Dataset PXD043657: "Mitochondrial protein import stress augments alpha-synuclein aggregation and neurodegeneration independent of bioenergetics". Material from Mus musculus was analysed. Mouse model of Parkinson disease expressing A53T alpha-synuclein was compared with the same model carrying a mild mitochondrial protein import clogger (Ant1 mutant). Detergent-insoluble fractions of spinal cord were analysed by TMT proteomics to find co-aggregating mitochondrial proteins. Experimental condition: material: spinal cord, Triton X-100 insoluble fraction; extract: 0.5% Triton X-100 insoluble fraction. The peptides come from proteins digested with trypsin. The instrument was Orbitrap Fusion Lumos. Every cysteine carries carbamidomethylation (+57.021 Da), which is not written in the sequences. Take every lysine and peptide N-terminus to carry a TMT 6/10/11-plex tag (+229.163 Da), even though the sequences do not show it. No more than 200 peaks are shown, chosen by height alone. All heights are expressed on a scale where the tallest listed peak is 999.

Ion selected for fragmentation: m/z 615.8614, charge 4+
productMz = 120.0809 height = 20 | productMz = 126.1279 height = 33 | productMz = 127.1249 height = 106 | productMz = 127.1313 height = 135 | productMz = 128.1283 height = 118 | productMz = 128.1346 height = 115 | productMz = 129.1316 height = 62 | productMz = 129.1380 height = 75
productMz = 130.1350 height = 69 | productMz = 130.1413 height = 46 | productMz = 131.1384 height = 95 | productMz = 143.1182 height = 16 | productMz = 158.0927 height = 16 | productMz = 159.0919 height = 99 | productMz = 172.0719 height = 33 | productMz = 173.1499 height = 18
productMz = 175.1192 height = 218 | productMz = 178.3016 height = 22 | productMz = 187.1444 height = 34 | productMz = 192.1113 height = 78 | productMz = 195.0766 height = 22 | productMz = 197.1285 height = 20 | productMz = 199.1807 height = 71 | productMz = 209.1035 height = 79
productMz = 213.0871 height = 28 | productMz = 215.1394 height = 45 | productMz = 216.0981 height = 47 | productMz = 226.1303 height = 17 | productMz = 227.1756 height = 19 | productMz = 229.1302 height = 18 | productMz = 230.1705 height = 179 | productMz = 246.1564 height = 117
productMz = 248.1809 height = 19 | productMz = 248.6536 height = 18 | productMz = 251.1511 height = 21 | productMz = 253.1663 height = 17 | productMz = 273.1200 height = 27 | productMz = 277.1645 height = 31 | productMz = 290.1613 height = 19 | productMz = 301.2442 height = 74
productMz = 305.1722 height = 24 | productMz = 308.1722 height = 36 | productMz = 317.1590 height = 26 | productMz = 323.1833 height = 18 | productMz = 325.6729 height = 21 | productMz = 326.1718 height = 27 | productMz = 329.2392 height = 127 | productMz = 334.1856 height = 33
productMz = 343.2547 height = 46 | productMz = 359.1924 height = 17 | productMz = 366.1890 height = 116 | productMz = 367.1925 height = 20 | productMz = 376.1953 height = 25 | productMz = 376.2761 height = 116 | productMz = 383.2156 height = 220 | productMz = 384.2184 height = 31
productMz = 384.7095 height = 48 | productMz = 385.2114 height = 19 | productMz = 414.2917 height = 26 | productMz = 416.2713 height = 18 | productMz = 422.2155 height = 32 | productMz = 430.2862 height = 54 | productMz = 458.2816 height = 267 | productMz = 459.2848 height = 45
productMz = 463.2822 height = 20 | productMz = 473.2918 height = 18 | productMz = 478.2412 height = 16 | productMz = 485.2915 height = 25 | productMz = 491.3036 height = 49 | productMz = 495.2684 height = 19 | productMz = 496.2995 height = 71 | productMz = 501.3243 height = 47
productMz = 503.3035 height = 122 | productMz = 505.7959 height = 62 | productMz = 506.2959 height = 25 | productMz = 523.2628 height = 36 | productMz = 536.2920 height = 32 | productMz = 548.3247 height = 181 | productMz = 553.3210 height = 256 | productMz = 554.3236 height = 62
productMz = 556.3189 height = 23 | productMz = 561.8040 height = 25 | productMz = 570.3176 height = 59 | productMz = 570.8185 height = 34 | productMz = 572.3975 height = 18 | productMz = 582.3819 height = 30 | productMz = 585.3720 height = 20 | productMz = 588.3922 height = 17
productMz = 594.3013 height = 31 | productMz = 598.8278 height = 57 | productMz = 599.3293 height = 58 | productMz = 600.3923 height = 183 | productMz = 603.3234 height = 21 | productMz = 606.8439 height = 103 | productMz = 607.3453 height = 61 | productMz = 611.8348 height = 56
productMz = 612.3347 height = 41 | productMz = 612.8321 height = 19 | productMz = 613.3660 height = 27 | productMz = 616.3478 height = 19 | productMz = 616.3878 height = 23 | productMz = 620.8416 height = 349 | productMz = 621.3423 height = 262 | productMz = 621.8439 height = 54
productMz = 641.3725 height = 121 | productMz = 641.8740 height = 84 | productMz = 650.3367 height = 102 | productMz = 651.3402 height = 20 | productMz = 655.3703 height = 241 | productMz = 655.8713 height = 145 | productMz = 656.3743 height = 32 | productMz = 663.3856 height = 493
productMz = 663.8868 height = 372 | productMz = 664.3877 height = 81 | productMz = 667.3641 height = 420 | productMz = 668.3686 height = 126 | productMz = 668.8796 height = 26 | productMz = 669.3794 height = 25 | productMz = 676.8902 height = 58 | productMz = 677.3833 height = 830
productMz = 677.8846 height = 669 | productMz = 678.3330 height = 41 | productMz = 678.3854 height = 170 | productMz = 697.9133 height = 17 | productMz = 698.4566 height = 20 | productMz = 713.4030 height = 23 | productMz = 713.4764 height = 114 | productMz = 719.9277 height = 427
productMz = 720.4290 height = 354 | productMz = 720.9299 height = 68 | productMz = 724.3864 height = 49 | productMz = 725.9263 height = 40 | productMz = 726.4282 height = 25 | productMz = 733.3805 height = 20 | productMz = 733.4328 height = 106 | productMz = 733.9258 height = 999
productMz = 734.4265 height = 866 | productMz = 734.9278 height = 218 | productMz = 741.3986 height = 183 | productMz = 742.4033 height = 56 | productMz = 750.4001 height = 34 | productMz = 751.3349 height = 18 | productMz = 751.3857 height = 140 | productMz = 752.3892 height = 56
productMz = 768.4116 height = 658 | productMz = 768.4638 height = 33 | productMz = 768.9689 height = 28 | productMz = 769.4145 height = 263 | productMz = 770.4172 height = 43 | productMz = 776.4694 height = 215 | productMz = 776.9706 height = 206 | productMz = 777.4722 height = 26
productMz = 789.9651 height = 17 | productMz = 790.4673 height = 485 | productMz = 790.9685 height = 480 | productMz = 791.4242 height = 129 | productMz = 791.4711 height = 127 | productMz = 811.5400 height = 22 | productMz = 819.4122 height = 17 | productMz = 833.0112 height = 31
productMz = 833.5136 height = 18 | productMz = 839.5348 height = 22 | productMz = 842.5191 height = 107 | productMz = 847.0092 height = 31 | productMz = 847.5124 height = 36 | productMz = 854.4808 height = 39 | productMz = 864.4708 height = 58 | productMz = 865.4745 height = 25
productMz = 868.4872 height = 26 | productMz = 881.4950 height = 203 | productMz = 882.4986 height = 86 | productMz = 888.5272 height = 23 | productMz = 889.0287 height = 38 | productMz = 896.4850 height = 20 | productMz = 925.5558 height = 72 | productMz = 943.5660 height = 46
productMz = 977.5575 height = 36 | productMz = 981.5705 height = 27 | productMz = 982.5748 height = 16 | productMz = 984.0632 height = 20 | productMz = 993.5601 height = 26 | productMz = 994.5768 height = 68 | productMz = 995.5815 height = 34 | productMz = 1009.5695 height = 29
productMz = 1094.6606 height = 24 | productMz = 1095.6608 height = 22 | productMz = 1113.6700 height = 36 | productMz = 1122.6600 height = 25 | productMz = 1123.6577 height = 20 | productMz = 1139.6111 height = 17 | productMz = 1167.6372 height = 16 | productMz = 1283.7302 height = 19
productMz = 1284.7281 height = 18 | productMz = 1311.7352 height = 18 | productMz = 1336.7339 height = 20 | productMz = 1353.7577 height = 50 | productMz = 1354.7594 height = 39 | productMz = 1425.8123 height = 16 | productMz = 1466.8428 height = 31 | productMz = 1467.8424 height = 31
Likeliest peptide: VEPGELRETLILITNGLHAR
Confidence: near certain
Next best: nothing close
Mods: only the fixed ones
Elemental formula: C106[13C]4H187N30[15N]O32
Calculated monoisotopic mass: 2459.4063 Da
Mass error: +4.1 ppm
Explained intensity: 67%
Bond coverage: 17 of 19
From protein: Hyaluronan and proteoglycan link protein 2 (Hapln2, Q9ESM3)
Position in protein: 74-93
Protein's organism: Mus musculus
Measured neutral mass: 2459.416 Da
Order not shown by the fragments: P3-E5
Matched peaks:
mz,ion
126.1279,reporter
127.1249,reporter
127.1313,reporter
128.1283,reporter
128.1346,reporter
129.1316,reporter
129.1380,reporter
130.1350,reporter
130.1413,reporter
131.1384,reporter
158.0927,y1-NH3
172.0719,NG internal
175.1192,y1
187.1444,TL-CO internal
192.1113,y3^2
197.1285,TL-H2O internal
199.1807,LI-CO internal
209.1035,HA internal
215.1394,TL internal
216.0981,TN internal
227.1756,LI internal
229.1302,y2-NH3
230.1705,tag ion
246.1564,y2
248.6536,y4^2
251.1511,LH internal
273.1200,TNG internal
277.1645,y5^2
301.2442,a1
308.1722,GLH internal
325.6729,y6-NH3^2
329.2392,b1
334.1856,y6^2
366.1890,y3-NH3
367.1925,y3-NH3+i
376.1953,y7-NH3^2
383.2156,y3
384.2184,y3+i
384.7095,y7^2
385.2114,y7^2+i
422.2155,NGLH internal
430.2862,a2
458.2816,b2
459.2848,b2+i
496.2995,y4
505.7959,b7^2
506.2959,b7^2+i
536.2920,y5-NH3
553.3210,y5
554.3236,y5+i
561.8040,b8-NH3^2
570.3176,b8^2
570.8185,b8^2+i
611.8348,b9-H2O^2
612.3347,b9-H2O^2+i
612.8321,b9-H2O^2+2i
620.8416,b9^2
621.3423,b9^2+i
621.8439,b9^2+2i
650.3367,y6-NH3
651.3402,y6-NH3+i
667.3641,y6
668.3686,y6+i
677.3833,b10^2
677.8846,b10^2+i
678.3854,b10^2+2i
713.4030,a5
725.9263,y13^2
726.4282,y13^2+i
733.9258,b11^2
734.4265,b11^2+i
734.9278,b11^2+2i
741.3986,b5
742.4033,b5+i
750.4001,y7-H2O
751.3857,y7-NH3
752.3892,y7-NH3+i
768.4116,y7
769.4145,y7+i
770.4172,y7+2i
790.4673,b12^2
790.9685,b12^2+i
791.4711,b12^2+2i
847.0092,b13^2
847.5124,b13^2+i
854.4808,b6
864.4708,y8-NH3
865.4745,y8-NH3+i
881.4950,y8
882.4986,y8+i
888.5272,b14-H2O^2
889.0287,b14-H2O^2+i
977.5575,y9-NH3
993.5601,b7-NH3
994.5768,y9
995.5815,y9+i
1336.7339,b10-NH3
1353.7577,b10
1354.7594,b10+i
1466.8428,b11
1467.8424,b11+i